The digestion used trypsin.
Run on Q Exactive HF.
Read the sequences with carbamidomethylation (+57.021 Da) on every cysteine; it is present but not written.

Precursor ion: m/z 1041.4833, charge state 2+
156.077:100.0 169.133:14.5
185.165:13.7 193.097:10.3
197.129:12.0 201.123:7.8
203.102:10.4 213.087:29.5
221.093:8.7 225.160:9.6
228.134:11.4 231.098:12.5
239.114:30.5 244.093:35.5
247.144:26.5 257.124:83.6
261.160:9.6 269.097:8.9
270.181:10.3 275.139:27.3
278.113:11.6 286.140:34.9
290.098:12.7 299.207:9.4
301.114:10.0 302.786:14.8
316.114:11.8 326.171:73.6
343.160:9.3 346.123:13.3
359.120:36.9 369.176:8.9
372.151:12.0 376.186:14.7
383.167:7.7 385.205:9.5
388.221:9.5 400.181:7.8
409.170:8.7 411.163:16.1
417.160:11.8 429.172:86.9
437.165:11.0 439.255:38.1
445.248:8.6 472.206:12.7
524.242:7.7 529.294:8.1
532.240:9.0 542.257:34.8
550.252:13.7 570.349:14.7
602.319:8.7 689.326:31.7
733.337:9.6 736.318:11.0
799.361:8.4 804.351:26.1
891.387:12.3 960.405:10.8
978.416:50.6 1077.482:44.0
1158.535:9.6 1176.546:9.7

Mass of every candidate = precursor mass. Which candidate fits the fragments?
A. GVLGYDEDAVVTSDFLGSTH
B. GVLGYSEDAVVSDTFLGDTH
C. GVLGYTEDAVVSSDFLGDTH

C, i.e. GVLGYTEDAVVSSDFLGDTH. b and y ions matched to peaks: 3 for A, 7 for B and 12 for C.

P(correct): 99%
Fragment annotation: y1 156.077, GY-CO internal 193.097, TE-CO internal 203.102, TE-H2O internal 213.087, GY internal 221.093, TE internal 231.098, y2-H2O 239.114, y2 257.124, FL internal 261.160, b3 270.181, DAV internal 286.140, SSD internal 290.098, EDA internal 316.114, TED internal 346.123, y3 372.151, DFL internal 376.186, DAVV internal 385.205, y4-H2O 411.163, TEDA internal 417.160, y4 429.172, SSDF internal 437.165, y5-H2O 524.242, y5 542.257, y6 689.326, y7 804.351, y8 891.387, y9-H2O 960.405, y9 978.416, y10 1077.482, y11-H2O 1158.535, y11 1176.546